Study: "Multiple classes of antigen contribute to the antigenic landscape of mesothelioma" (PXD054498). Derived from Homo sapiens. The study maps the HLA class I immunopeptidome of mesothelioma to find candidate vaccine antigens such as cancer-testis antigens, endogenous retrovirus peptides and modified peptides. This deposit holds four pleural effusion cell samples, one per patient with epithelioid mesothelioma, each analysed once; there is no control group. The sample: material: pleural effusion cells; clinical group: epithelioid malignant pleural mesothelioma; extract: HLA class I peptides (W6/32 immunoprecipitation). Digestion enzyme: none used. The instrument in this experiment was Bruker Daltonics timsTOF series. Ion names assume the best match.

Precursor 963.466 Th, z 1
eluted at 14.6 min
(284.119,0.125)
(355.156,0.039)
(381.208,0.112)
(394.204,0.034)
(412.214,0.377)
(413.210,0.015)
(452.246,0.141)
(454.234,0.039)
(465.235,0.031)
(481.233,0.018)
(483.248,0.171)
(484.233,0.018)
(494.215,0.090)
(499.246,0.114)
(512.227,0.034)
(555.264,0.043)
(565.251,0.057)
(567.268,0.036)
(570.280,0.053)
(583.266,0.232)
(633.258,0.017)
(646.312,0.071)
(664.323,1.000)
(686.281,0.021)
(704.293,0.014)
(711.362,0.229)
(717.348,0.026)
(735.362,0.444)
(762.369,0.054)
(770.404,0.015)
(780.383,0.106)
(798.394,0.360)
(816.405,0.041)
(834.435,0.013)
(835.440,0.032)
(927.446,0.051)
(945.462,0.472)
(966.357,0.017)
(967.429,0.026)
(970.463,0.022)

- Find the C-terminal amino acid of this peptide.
  Phenylalanine (F).

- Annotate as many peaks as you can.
  y3 +KSF: 381.208
y4 +A: 452.246
y5 +D: 567.268
y6 +P: 664.323
y7 +A: 735.362
y8 +V: 834.435
b5: 512.227
b6 +A: 583.266
b7 +K: 711.362
b8 +S: 798.394
y6-H2O: 646.312
y7-H2O: 717.348
y8-H2O: 816.405
b5-H2O: 494.215
b6-H2O: 565.251
b8-H2O: 780.383
a5: 484.233
a6: 555.264
a8: 770.404
parent-H2O: 945.462
internal APD: 284.119
internal APDA: 355.156
internal PDAK: 412.214
internal PDAKS: 499.246
internal PDAK 13C: 413.210

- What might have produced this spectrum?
  EVAPDAKSF, high, 99%

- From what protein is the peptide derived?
  Galectin-1 (LGALS1, P09382), residues 23 to 31.

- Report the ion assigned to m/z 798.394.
  The ion b8 gives the peak at m/z 798.394; it corresponds to the first 8 residues (EVAPDAKS), charge 1+.